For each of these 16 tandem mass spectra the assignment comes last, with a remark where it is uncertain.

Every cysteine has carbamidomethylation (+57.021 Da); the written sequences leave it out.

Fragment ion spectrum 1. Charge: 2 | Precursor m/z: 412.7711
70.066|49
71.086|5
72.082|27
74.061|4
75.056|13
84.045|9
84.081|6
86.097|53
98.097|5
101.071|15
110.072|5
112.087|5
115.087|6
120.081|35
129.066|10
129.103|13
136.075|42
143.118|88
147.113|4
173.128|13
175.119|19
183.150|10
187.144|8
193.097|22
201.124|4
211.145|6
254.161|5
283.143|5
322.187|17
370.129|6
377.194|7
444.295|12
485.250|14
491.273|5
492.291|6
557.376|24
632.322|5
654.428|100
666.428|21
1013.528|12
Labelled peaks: nothing assigned
Top candidate: no peptide assigned

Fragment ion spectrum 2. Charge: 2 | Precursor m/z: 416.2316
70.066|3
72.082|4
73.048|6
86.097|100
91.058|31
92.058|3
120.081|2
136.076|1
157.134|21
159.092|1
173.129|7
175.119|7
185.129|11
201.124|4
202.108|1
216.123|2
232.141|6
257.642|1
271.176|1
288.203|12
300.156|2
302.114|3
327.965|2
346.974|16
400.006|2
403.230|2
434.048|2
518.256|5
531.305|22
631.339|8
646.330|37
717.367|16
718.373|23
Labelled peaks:
  175.12 y1
  288.20 y2
  403.23 y3
  518.26 y4
  631.34 y5
  718.37 y6
  201.12 b2
  271.18 y2-17
  173.13 a2
  86.10 imm(L/I)
Top candidate: LSIDDLR [0.90]; alternatively LSLDDLR [0.10]
The I/L forms fit the peaks equally well.

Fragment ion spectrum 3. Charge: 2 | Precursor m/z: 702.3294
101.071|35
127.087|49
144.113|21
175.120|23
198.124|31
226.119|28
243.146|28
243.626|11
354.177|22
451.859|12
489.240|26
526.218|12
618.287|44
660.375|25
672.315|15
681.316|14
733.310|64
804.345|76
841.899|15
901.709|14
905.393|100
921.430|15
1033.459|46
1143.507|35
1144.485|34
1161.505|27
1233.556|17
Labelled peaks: nothing assigned
Top candidate: unknown

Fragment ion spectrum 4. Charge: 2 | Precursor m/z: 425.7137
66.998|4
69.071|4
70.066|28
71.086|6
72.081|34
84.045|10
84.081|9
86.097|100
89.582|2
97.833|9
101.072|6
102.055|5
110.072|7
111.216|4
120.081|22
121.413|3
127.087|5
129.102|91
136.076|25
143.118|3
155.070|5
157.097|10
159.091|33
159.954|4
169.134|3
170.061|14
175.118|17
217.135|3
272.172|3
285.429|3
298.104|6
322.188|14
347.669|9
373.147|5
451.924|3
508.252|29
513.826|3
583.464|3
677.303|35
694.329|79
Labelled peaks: nothing assigned
Top candidate: unknown

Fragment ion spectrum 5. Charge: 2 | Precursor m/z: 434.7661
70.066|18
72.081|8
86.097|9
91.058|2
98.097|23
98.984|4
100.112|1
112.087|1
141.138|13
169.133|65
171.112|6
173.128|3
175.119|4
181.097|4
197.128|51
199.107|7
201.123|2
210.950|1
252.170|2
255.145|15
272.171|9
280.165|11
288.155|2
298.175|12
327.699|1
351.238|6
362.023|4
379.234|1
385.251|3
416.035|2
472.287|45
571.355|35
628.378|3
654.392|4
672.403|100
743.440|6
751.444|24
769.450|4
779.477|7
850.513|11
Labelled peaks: nothing assigned
Top candidate: unidentified

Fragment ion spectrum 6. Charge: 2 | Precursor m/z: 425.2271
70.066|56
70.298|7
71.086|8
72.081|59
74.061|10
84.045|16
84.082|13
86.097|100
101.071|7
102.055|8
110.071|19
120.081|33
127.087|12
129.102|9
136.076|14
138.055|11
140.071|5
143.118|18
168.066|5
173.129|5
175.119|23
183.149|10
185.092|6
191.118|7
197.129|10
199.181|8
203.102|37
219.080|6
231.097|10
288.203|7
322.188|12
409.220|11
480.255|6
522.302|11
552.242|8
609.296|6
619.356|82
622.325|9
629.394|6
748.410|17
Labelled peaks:
  175.12 y1
  322.19 y2
  409.22 y3
  522.30 y4
  619.36 y5
  231.10 b2
  74.06 a1
  203.10 a2
  70.07 imm(P)
  84.05 imm(E-18)
  86.10 imm(L/I)
  102.06 imm(E)
  120.08 imm(F)
Top candidate: TEPLSFR [0.95]

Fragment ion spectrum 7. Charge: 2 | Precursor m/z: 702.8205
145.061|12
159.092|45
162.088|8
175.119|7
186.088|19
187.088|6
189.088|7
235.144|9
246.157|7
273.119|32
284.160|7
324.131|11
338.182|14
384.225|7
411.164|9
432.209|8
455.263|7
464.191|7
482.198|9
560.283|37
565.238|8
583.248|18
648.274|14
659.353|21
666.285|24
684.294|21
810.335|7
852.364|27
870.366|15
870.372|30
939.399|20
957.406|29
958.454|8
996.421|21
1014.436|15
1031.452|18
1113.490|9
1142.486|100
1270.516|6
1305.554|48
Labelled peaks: nothing assigned
Top candidate: unknown

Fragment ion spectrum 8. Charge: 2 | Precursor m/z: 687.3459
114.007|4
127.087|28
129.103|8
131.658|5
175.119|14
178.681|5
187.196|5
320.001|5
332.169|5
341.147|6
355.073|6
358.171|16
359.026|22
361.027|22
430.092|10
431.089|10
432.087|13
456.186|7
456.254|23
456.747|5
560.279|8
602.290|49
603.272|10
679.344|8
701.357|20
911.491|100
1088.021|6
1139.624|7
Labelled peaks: nothing assigned
Top candidate: unknown

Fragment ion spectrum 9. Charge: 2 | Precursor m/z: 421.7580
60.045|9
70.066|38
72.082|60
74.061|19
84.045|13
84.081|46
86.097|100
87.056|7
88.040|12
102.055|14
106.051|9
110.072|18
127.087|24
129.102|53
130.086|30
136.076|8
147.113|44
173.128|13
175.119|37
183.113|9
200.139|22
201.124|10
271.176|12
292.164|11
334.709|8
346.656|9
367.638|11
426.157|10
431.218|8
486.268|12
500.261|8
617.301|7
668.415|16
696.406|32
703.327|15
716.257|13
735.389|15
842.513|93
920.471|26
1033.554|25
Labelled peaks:
  147.11 y1
  201.12 b2
  486.27 b4
  292.16 b5^2+
  696.41 b6
  129.10 y1-18
  130.09 y1-17
  183.11 b2-18
  60.05 a1
  173.13 a2
  668.42 a6
  842.51 parent
  70.07 imm(P)
  84.05 imm(E-18)
  84.08 imm(K-17)
  86.10 imm(L/I)
  102.06 imm(E)
Top candidate: SLREPLK [0.65]; alternatively something else [0.35]

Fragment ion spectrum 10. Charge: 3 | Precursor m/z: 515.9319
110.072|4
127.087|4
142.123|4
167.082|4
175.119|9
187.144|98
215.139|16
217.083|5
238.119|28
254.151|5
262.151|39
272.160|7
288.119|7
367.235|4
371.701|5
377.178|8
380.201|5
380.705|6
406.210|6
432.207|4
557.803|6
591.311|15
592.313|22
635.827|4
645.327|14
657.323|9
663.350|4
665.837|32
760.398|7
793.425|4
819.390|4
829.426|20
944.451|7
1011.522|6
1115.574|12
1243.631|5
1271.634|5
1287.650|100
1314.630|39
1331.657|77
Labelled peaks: nothing assigned
Top candidate: unidentified

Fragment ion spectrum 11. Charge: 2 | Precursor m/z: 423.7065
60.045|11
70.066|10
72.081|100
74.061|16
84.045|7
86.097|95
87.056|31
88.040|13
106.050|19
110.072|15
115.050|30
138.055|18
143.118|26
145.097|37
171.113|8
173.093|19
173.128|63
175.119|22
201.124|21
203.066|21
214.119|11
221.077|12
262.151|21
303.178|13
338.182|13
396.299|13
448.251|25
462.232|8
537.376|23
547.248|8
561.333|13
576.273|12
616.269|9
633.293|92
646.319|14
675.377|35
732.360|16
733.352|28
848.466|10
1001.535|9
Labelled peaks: nothing assigned
Top candidate: not identified

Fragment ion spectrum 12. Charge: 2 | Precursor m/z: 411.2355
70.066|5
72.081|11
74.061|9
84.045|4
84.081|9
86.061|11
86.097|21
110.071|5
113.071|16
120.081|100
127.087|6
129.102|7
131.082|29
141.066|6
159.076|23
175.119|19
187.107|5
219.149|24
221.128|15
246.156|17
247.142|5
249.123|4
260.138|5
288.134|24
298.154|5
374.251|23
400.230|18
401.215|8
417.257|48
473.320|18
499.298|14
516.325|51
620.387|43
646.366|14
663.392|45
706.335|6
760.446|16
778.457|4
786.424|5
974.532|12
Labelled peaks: nothing assigned
Top candidate: no peptide assigned

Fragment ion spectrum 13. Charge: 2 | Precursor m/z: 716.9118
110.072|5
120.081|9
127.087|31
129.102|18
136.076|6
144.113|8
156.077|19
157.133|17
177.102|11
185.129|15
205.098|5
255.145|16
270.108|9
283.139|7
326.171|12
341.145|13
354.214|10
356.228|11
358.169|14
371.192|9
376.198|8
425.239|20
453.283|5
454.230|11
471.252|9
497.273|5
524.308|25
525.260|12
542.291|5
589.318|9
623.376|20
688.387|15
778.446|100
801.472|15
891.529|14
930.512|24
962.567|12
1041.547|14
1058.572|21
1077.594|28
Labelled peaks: nothing assigned
Top candidate: unassigned

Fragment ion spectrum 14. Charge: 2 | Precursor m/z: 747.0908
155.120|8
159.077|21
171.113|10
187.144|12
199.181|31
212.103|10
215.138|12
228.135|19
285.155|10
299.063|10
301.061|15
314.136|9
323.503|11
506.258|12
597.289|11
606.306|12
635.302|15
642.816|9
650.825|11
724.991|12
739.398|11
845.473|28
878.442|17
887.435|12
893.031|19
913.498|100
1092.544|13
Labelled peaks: nothing assigned
Top candidate: unassigned

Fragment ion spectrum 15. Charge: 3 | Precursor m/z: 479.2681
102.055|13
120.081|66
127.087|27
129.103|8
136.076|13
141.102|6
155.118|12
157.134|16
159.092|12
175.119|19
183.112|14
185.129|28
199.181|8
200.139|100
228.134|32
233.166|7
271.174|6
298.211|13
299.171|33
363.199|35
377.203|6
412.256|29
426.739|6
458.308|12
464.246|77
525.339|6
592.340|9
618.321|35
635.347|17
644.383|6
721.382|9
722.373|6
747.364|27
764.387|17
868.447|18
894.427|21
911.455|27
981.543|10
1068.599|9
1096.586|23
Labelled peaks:
  175.12 y1
  911.46 y8
  185.13 b2
  298.21 b3
  412.26 b4
  525.34 b5
  894.43 y8-17
  157.13 a2
  120.08 imm(F)
Top candidate: AILNLKSADTFSR [0.65]; alternatively something else [0.35]

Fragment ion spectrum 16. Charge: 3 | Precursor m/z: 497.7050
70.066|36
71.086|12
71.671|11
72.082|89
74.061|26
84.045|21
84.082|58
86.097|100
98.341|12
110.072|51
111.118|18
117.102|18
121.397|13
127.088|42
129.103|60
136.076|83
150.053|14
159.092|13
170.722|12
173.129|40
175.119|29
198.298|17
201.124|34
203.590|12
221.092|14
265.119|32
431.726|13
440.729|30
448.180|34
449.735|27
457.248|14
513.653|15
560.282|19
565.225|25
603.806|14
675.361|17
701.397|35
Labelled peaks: nothing assigned
Top candidate: none found

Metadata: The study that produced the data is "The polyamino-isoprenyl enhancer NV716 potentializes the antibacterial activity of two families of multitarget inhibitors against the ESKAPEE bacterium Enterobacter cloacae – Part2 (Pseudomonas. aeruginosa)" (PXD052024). The sample analysed here came from Pseudomonas aeruginosa BWHPSA046. Target proteins of the cyclophostin/cyclipostin analog inhibitor probe CyC32yne were captured from a total lysate of Pseudomonas aeruginosa PAO1 by click-chemistry activity-based protein profiling. Probe-treated lysate was compared with a DMSO control lysate by label-free proteomics. Cleaved with trypsin. The instrument was Q Exactive Plus. The software merged each recognised isotope cluster into one peak at charge 1.